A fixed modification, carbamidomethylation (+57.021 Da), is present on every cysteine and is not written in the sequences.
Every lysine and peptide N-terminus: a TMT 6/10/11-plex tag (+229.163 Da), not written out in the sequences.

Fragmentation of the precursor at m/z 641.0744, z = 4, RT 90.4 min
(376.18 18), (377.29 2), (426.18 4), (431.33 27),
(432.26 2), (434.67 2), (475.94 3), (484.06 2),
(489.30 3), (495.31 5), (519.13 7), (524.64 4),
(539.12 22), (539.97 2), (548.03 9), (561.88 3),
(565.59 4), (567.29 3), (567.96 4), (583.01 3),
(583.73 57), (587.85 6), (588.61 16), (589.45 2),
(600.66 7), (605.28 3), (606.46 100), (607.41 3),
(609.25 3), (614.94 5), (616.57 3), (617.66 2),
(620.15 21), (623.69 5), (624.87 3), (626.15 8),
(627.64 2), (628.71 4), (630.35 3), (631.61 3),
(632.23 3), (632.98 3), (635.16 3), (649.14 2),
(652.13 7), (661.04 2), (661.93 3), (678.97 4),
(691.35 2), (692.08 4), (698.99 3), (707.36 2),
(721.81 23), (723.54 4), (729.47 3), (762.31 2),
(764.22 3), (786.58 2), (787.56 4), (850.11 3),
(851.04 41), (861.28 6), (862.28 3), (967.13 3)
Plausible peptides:
1. SEHGPVFFPESEQPDCLK [almost certain]
Formula: C109[13C]8H175N25[15N]2O35S | Backbone bonds with an ion: 3 of 17 | Order not fixed by the main ion series: S1-Q13, P14-C16
Marked peaks: 376.18 [y1], 377.29 [y1 13C], 431.33 [y5++], 489.30 [y2], 851.04 [b13++]

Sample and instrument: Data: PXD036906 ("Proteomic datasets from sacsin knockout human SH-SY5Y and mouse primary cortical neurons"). The sample was obtained from Mus musculus. Proteolysis: trypsin. Fragmentation | CID. Fragments were measured at unit resolution, so match them within 0.5 m/z.